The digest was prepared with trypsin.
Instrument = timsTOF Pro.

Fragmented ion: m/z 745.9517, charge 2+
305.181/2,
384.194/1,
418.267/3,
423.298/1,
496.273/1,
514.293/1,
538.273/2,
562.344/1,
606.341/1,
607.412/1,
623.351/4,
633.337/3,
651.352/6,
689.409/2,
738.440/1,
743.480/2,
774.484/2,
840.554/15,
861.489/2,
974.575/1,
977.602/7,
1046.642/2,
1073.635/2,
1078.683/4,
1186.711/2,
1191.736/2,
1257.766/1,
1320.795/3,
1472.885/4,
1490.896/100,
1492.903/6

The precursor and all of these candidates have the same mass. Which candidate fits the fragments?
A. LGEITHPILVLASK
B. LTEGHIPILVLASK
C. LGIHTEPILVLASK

Answer A: LGEITHPILVLASK. b and y ions with a match: 15 for A, 10 for B and 11 for C.

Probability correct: 99%
Fragment assignments: 305.181 [y3]; 418.267 [y4]; 423.298 [internal-PILV]; 496.273 [b5-18]; 514.293 [b5]; 623.351 [a6]; 633.337 [b6-18]; 651.352 [b6]; 689.409 [y13^2]; 840.554 [y8]; 861.489 [b8]; 974.575 [b9]; 977.602 [y9]; 1073.635 [b10]; 1078.683 [y10]; 1186.711 [b11]; 1191.736 [y11]; 1257.766 [b12]; 1320.795 [y12]; 1490.896 [parent]